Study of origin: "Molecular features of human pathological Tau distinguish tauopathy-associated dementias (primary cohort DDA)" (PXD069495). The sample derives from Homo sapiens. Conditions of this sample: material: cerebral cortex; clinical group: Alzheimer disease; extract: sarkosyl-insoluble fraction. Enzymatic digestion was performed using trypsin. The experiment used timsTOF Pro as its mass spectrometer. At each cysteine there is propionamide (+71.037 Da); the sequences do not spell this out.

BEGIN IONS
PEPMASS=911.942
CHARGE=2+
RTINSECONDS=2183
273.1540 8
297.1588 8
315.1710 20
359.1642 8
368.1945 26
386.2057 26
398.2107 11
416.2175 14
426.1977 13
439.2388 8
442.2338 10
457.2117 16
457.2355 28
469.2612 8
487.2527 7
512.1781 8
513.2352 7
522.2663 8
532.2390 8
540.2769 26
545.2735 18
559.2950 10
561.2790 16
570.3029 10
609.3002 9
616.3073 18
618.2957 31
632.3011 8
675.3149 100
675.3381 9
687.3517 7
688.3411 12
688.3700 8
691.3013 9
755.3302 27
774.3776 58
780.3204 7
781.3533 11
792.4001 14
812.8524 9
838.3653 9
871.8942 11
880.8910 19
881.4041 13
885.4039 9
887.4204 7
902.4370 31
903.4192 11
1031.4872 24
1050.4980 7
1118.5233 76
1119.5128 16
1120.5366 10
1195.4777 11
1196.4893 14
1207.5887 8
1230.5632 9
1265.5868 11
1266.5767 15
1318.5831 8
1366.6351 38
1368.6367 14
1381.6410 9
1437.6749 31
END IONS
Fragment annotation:
297.1588 → b4-H2O
315.1710 → b4
368.1945 → b5-H2O
386.2057 → b5
457.2355 → b6
540.2769 → b7-H2O
561.2790 → y7
618.2957 → y8
675.3149 → y9
687.3517 → b8-H2O
774.3776 → y10
792.4001 → b9
885.4039 → y11-NH3
902.4370 → y11
903.4192 → precursor-NH3 2+
1031.4872 → y12
1118.5233 → y13
1265.5868 → y14
1366.6351 → y15
1437.6749 → y16
Peptide call: TAAAAATFSEQVGGGSGGAGR (confidence 99%)
Formula: C74H119N25O29; Explained intensity: 55%; Bonds covered: 11 of 20; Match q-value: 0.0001; Specificity: one end was not made by the enzyme